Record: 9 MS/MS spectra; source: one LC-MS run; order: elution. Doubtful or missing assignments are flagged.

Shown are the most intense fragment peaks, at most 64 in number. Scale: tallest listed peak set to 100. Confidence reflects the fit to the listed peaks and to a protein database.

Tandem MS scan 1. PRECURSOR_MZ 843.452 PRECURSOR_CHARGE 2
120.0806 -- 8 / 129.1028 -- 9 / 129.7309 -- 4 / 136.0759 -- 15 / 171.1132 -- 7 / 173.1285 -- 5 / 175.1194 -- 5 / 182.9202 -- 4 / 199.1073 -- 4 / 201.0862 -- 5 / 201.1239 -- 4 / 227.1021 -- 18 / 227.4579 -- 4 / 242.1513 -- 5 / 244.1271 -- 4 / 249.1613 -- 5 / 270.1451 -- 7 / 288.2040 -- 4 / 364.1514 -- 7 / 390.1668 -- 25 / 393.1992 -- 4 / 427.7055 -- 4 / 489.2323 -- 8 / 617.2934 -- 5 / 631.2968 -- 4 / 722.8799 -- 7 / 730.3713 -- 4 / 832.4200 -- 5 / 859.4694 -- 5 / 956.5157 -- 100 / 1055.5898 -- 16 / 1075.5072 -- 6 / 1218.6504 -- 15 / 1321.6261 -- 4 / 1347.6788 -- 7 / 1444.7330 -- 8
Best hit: not identified

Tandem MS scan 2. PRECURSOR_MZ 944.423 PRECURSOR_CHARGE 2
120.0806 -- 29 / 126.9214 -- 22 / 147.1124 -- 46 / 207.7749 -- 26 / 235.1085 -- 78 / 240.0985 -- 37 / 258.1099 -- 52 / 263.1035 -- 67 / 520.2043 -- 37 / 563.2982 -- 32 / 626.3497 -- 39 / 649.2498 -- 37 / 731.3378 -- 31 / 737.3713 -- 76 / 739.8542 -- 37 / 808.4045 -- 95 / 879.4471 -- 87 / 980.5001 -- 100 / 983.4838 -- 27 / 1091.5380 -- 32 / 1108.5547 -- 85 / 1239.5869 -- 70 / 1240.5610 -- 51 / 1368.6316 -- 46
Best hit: DFEQEMQTAASSSSLEK
P(correct): 99%
Peaks accounted for:
120.0806 immonium F
147.1124 y1+
235.1085 a2+
240.0985 int EQ-H2O
258.1099 int EQ
263.1035 b2+
520.2043 b4+
563.2982 y5+
649.2498 b5+
737.3713 y7+
739.8542 y14-H2O++
808.4045 y8+
879.4471 y9+
980.5001 y10+
1091.5380 y11-NH3+
1108.5547 y11+
1239.5869 y12+
1368.6316 y13+

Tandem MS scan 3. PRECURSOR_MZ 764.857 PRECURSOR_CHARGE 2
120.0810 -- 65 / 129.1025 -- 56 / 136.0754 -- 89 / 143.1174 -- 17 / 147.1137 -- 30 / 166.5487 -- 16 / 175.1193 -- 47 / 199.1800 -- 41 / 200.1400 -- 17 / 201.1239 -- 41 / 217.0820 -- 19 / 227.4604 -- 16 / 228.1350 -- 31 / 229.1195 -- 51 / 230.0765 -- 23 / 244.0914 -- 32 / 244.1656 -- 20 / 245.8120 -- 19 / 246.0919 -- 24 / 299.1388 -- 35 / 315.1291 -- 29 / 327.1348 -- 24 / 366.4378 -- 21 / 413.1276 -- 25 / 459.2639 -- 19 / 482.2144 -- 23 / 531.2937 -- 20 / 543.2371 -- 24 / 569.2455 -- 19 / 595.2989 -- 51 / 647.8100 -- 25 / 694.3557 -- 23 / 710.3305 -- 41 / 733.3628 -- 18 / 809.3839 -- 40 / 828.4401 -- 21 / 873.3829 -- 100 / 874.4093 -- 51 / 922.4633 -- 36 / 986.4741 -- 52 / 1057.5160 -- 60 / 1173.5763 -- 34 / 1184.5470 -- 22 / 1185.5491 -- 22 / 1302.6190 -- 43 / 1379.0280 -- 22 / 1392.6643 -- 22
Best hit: LDNEALYDIC[Carbamidomethyl]FR
P(correct): 50%
Other contenders: IDNEALYDIC[Carbamidomethyl]FR [50%]
The sequence fits with Ile and with Leu.
Peaks accounted for, taking the likeliest candidate:
120.0810 immonium F
136.0754 immonium Y
175.1193 y1+
201.1239 a2+
229.1195 b2+
230.0765 int DN
244.0914 int NE
315.1291 int NEA
482.2144 y3+
543.2371 b5+
595.2989 y4+
710.3305 y5+
873.3829 y6+
986.4741 y7+
1057.5160 y8+

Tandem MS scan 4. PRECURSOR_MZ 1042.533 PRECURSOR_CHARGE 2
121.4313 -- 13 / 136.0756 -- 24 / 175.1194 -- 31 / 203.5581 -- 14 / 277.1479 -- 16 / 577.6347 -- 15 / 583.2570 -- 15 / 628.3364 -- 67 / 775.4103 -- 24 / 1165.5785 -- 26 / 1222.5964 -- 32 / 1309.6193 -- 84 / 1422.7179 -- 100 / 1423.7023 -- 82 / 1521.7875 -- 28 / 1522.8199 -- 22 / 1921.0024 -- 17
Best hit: LYANTVLSGGTTMFPGIADR
P(correct): 90%
Peaks accounted for:
136.0756 immonium Y
175.1194 y1+
628.3364 y6+
775.4103 y7+
1165.5785 y11+
1222.5964 y12+
1309.6193 y13+
1422.7179 y14+
1521.7875 y15+

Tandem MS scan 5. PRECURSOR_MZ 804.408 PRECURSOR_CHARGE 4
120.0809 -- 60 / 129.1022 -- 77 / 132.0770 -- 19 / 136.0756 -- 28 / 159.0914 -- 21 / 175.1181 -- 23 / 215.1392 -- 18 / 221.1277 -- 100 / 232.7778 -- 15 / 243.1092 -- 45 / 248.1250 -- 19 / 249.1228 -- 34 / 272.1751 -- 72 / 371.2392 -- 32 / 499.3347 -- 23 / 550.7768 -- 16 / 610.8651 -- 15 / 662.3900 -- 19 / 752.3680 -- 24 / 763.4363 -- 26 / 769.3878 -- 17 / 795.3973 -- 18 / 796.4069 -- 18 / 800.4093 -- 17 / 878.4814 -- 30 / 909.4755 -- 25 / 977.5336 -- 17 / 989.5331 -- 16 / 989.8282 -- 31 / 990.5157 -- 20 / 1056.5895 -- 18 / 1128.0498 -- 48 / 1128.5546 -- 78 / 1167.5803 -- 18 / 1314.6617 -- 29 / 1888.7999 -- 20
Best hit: TFNQVEIKPEMIGHYLGEFSMTYKPVR
P(correct): 90%
Peaks accounted for:
120.0809 immonium F
136.0756 immonium Y
175.1181 y1+
221.1277 a2+
243.1092 int NQ
249.1228 b2+
371.2392 y3+
499.3347 y4+
662.3900 y5+
752.3680 y19+++
763.4363 y6+
1128.0498 y19++
1128.5546 y19++ isotope
1314.6617 y11+

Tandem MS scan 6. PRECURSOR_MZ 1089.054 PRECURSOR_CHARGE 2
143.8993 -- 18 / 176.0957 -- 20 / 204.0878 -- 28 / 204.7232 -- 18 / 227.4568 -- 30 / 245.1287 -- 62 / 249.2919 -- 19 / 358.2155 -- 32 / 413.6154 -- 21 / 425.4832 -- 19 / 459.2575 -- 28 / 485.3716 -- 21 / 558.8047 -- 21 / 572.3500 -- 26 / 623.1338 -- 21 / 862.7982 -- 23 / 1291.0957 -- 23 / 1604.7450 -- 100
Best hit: YENEVALRQSVEADINGLR selected as M+1
P(correct): 60%
Peaks accounted for:
572.3500 y5+
1604.7450 b14+

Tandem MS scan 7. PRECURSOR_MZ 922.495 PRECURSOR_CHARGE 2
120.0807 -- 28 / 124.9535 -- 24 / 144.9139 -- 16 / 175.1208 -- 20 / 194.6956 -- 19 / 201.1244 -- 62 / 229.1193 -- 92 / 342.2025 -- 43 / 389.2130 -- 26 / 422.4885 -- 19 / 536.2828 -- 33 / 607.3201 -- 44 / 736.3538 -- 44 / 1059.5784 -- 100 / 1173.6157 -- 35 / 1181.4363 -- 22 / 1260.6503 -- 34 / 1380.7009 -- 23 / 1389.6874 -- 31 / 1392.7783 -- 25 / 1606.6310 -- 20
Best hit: DIILESNPLLEAFGNAK
P(correct): 90%
Peaks accounted for:
120.0807 immonium F
201.1244 a2+
229.1193 b2+
342.2025 b3+
389.2130 y4+
536.2828 y5+
607.3201 y6+
736.3538 y7+
1059.5784 y10+
1173.6157 y11+
1260.6503 y12+
1389.6874 y13+

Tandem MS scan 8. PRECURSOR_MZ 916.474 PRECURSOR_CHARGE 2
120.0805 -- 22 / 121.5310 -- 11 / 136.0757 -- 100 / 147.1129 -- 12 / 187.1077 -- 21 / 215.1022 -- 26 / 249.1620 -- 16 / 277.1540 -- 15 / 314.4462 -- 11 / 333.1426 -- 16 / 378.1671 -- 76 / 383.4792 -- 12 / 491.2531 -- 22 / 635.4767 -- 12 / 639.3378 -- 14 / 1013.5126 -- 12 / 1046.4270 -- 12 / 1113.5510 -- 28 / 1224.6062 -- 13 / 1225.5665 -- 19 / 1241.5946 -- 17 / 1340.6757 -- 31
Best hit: DVYIVQTLMETDLYK selected as M+1
P(correct): 99%
Peaks accounted for:
136.0757 immonium Y
147.1129 y1+
187.1077 a2+
215.1022 b2+
249.1620 int YI-CO
277.1540 int YI
378.1671 b3+
491.2531 b4+
639.3378 y5+
1113.5510 y9+
1241.5946 y10+
1340.6757 y11+

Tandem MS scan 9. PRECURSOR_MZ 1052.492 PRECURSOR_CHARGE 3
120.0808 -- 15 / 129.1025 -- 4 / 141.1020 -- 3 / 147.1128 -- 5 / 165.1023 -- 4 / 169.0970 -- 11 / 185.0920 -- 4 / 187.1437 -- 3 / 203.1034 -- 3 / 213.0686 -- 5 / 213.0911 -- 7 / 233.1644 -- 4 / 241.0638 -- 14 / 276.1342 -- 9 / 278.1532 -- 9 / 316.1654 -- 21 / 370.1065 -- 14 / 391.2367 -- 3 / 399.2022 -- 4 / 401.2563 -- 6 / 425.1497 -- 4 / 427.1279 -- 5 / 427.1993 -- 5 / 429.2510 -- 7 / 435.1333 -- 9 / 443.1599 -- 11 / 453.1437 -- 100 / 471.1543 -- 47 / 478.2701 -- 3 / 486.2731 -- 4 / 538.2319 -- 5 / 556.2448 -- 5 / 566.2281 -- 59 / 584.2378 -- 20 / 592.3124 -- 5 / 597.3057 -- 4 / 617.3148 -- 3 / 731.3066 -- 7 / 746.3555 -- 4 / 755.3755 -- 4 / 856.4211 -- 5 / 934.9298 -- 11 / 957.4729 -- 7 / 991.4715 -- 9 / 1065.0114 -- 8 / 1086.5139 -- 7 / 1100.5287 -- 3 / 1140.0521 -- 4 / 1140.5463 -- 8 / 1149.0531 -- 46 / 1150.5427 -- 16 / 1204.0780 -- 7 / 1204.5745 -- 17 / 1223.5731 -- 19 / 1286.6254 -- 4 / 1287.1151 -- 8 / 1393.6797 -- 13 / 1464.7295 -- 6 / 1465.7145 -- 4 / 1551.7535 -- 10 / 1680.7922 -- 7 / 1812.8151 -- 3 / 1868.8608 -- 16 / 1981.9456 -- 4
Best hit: C[Pyro-carbamidomethyl]PEVLFQPSFVGM[Oxidation]EAAGIHETTYNSIMK
P(correct): 75%
Peaks accounted for:
120.0808 immonium F
129.1025 y1-H2O+
147.1128 y1+
213.0686 a2+
241.0638 b2+
278.1532 y2+
370.1065 b3+
391.2367 y3+
478.2701 y4+
486.2731 int LFQP
592.3124 y5+
755.3755 y6+
856.4211 y7+
934.9298 y17++
957.4729 y8+
1086.5139 y9+
1223.5731 y10+
1393.6797 y12+
1868.8608 y17+

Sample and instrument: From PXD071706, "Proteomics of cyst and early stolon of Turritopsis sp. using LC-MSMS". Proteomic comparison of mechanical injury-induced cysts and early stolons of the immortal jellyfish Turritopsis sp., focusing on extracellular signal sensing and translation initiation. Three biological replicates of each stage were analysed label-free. Sample conditions: organism: Turritopsis sp; material: cyst; treatment: mechanical injury. enzyme=trypsin. Fragmentation was carried out by HCD, with LTQ Orbitrap as the instrument.